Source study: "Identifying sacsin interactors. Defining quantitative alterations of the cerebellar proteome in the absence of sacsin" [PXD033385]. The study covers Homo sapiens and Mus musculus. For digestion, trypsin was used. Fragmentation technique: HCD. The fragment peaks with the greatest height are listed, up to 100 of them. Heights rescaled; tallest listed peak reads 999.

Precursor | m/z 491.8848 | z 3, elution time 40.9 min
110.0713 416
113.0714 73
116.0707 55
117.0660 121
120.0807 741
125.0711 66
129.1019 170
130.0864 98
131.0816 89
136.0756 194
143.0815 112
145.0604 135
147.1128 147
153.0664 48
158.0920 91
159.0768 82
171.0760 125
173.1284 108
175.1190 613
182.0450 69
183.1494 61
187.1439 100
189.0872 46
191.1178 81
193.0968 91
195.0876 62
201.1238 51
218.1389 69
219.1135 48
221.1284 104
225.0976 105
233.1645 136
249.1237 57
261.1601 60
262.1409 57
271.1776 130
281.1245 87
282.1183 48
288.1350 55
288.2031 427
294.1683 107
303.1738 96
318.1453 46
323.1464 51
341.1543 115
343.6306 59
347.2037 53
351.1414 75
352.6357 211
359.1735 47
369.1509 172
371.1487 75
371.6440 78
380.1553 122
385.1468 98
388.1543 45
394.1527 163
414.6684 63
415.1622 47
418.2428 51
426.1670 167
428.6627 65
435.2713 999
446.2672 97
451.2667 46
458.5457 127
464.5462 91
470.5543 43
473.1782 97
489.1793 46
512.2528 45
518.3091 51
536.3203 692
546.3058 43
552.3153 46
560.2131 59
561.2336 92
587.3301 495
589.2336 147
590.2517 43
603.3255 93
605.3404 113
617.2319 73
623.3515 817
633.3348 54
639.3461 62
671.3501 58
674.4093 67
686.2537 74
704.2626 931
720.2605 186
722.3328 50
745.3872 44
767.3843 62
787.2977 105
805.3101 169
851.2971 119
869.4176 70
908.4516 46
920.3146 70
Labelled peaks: imm(H) 110.07 | a2 117.07 | imm(F) 120.08 | imm(Y) 136.08 | b2 145.06 | y1-17 158.09 | int ST-18 171.08 | y1 175.12 | int ST 189.09 | int HG 195.09 | y3^2 218.14 | int TF-28 221.13 | int SH 225.10 | int FI-28 233.16 | int TF 249.12 | int FI 261.16 | y2-17 271.18 | int GSH 282.12 | y2 288.20 | y5-18^2 303.17 | a4 341.15 | b7-18^2 343.63 | b4-18 351.14 | b7^2 352.64 | b4 369.15 | y3-17 418.24 | y3 435.27 | precursor-64^3 470.55 | int HGYD 473.18 | y4-18 518.31 | y4 536.32 | b6 589.23 | y5-18 605.34 | y5 623.35 | b7-18 686.25 | b7 704.26 | b8-64 787.30 | b8 851.30 | b9-18 920.31
Best candidate: SGSHGYDM(+15.99)STFIR
Estimated probability: 99%
Mods: oxidation on M8
Formula: C62H92N18O22S
Share of listed intensity explained: 62%
Backbone bonds with an ion: 9 of 12
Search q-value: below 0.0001